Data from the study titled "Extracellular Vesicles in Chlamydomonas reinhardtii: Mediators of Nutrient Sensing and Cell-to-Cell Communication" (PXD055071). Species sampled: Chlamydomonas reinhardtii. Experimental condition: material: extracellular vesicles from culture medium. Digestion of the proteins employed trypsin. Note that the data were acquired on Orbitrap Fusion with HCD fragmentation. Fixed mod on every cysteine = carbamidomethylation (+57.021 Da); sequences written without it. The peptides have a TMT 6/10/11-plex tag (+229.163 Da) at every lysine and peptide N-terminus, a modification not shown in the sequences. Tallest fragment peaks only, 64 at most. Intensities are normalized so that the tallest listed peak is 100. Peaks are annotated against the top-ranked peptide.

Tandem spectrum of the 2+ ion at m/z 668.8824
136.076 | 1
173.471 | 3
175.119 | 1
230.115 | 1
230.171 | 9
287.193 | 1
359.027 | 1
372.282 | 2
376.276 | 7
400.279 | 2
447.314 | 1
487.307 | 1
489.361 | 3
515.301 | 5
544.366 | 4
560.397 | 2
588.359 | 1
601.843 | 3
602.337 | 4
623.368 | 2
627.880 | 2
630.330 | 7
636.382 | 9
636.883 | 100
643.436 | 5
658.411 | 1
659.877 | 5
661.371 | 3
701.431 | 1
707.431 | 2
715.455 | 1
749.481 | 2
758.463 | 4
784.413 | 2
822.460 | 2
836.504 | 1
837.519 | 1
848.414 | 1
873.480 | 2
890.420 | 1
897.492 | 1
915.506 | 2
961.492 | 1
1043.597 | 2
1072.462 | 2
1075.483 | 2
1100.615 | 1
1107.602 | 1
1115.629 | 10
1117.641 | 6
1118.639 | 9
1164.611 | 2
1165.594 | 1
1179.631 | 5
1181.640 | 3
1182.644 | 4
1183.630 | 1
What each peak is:
* 376.276 = y1 +K
* 489.361 = y2 +L
* 560.397 = y3 +A
* 707.431 = y4 +M(ox)
* 822.460 = y5 +D
* 287.193 = b1 +G
* 400.279 = b2 +I
* 515.301 = b3 +D
* 630.330 = b4 +D
* 848.414 = b6 +M(ox)A
* 961.492 = b7 +L
* 643.436 = y4-CH4SO
* 758.463 = y5-CH4SO
* 897.492 = b7-CH4SO
* 372.282 = a2
* 487.307 = a3
* 602.337 = a4
* 636.883 = precursor-CH4SO²⁺
* 659.877 = precursor-H2O²⁺
* 230.171 = whole tag
First choice: GIDDM(ox)ALK
How sure: 99%
Close rivals: -
Modified residues: oxidation on M5
Elemental formula: C52[13C]8H103N11[15N]2O18S
Intensity explained: 63%
Cleavages seen: 7 of 7
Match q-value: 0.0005
Protein match: T-complex protein 1 subunit alpha (CHLRE_10g439100v5, A8IIP9)
Protein positions: 300-307
Order not fixed by the main ion series: none